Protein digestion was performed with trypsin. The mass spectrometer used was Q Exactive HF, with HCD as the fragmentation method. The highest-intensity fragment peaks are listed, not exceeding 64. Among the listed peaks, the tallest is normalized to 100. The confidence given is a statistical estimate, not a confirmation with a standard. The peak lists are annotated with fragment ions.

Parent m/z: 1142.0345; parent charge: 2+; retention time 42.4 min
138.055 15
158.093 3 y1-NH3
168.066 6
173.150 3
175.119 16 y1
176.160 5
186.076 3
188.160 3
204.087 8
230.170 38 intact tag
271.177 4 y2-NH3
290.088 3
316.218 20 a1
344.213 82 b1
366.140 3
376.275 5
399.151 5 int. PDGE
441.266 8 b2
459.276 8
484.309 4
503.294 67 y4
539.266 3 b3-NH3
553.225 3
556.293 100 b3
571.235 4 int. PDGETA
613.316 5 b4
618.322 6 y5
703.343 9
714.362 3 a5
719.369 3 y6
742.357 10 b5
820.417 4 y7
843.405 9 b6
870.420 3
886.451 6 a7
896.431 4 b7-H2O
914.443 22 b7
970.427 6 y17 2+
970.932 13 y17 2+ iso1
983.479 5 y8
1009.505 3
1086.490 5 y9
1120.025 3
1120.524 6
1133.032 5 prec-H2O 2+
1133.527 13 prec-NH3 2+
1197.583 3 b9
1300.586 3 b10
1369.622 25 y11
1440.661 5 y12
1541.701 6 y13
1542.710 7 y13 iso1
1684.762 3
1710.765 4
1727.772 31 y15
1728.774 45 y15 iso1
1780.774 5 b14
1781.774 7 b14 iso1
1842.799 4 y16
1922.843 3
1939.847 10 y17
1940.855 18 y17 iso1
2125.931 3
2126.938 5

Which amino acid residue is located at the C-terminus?
Arginine, i.e. R.

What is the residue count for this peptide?
Number of residues: 18.

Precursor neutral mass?
Applying (m/z − 1.00728) × 2 yields 2282.054 Da.

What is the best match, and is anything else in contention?
[TMT6plex]-NPDGETAPWCYTTDSQLR (very high, 99%)

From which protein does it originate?
Plasminogen (Plg, P20918), residues 326 to 343.

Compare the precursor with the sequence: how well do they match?
The theoretical value, m/z 1142.0311, yields a relative error of +3.0 ppm.

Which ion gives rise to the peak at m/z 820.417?
The peak at m/z 820.417 is y7: the last 7 residues (TTDSQLR), charge 1+.

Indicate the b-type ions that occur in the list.
b1, b2, b3, b4, b5, b6, b7, b9, b10 and b14.